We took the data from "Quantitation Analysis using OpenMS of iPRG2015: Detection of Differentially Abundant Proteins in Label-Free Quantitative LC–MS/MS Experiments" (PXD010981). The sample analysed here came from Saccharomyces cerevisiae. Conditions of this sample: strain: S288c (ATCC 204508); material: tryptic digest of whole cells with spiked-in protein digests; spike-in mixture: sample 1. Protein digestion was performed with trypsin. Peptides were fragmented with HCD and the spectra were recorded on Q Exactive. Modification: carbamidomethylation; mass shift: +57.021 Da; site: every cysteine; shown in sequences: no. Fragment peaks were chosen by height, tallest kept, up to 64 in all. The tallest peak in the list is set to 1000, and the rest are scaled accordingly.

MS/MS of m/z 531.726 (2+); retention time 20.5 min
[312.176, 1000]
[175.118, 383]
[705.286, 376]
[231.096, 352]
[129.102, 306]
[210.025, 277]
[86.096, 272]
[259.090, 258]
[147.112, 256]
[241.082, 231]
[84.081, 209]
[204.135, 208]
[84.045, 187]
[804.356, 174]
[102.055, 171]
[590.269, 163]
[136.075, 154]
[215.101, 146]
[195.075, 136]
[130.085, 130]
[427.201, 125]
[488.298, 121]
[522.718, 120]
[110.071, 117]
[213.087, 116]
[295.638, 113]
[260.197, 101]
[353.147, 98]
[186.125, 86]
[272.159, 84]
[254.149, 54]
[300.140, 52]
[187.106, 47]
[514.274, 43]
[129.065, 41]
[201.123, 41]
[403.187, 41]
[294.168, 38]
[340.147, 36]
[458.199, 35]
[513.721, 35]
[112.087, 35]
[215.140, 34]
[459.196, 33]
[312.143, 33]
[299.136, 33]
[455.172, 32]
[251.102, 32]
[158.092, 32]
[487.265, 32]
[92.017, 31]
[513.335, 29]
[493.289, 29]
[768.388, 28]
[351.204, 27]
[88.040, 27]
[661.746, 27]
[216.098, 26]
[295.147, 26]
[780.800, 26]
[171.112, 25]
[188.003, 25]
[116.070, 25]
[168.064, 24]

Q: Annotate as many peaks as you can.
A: 312.176 y(2), 175.118 y(1), 705.286 y(5), 231.096 a(2), 259.090 b(2), 241.082 b(2)-18, 84.045 Imm-E-18, 804.356 y(6), 102.055 a(1), 590.269 y(4), 136.075 Imm-Y, 215.101 int. VD, 427.201 y(3), 522.718 precursor-18^2+, 110.071 Imm-H, 295.638 y(4)^2+, 353.147 y(5)^2+, 187.106 int. VD-28, 340.147 b(3)-18, 458.199 y(7)-18^2+, 112.087 Imm-R-17, 455.172 b(4)-18, 158.092 y(1)-17, 88.040 Imm-D, 295.147 y(2)-17

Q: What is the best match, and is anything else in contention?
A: EEVDYDHR (high, 99%)

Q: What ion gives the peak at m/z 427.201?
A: The peak at m/z 427.201 is assigned to y(3), which represents the last 3 residues (DHR), charge 1+.

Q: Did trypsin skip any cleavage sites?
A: Missed sites: 0.

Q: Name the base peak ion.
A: m/z 312.176 is assigned as y(2), that is, the last 2 residues (HR), charge 1+.